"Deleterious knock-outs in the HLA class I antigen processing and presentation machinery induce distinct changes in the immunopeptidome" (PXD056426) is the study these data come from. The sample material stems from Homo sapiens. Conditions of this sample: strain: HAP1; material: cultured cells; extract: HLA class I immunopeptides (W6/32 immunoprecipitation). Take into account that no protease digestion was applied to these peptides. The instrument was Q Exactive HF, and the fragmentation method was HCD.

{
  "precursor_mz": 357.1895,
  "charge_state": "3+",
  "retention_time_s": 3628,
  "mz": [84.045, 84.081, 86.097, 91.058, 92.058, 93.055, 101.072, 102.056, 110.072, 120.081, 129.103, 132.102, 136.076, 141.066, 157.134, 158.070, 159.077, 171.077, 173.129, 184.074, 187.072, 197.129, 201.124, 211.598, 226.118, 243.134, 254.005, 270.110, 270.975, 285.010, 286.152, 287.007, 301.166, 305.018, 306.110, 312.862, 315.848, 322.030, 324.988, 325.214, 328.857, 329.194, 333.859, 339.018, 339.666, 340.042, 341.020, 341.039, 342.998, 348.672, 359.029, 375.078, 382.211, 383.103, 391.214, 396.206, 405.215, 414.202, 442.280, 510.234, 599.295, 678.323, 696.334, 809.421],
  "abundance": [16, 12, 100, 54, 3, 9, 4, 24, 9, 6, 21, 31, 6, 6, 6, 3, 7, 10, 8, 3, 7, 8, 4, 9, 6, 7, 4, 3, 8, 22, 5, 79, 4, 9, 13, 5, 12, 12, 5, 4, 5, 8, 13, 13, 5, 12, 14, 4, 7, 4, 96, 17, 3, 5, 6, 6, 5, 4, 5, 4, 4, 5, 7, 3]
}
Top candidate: KEHDVSLEI
Estimated confidence: 98%
Modifications: none; Calculated mass: 1068.5451 Da; Error: +1.4 ppm; Matched intensity: 29%; Protein match: Hyaluronan and proteoglycan link protein 3 (HAPLN3, Q96S86); Protein's organism: Homo sapiens; Observed mass: 1068.547 Da
Assigned peaks: 132.102 is y1, 510.234 is b4, 696.334 is b6, 348.672 is b6++, 809.421 is b7, 405.215 is b7++, 243.134 is y2-H2O, 678.323 is b6-H2O, 339.666 is b6-H2O++, 396.206 is b7-H2O++, 84.045 is Imm-E-H2O, 84.081 is Imm-K-NH3, 86.097 is Imm-L/I, 102.056 is Imm-E, 110.072 is Imm-H